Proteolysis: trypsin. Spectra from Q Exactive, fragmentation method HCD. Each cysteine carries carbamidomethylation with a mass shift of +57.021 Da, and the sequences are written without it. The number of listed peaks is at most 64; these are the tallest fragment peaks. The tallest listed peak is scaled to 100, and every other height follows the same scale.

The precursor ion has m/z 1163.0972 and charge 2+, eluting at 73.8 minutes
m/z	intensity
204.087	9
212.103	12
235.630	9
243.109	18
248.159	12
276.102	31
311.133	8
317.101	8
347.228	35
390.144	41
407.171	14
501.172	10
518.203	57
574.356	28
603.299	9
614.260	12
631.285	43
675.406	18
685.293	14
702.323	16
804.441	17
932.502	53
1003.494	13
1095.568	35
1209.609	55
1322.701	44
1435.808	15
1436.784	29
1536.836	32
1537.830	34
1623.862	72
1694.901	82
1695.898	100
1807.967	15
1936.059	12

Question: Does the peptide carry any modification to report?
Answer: Yes, list oxidation on M3.

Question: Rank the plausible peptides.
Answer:
1) NQM[+15.9949]QIASTLLNYGAETNIVTK 99%

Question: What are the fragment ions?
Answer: {"b2": 243.11, "y2": 248.16, "int. QM[+15.9949]": 276.10, "y3": 347.23, "b3": 390.14, "b4-NH3": 501.17, "b4": 518.20, "y5": 574.36, "b5-NH3": 614.26, "b5": 631.29, "y6": 675.41, "b6-NH3": 685.29, "b6": 702.32, "y7": 804.44, "y9": 932.50, "b9": 1003.49, "y10": 1095.57, "y11": 1209.61, "y12": 1322.70, "y14": 1536.84, "y14 iso1": 1537.83, "y15": 1623.86, "y16": 1694.90, "y16 iso1": 1695.90, "y17": 1807.97, "y18": 1936.06}

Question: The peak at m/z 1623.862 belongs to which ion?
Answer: Ion: y15. m/z: 1623.862. Corresponds to the last 15 residues (STLLNYGAETNIVTK), charge 1+.

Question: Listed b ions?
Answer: b2, b3, b4, b5, b6 and b9.

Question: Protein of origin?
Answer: Ankyrin-2 (ANK2, Q01484, Homo sapiens), residues 640 to 660.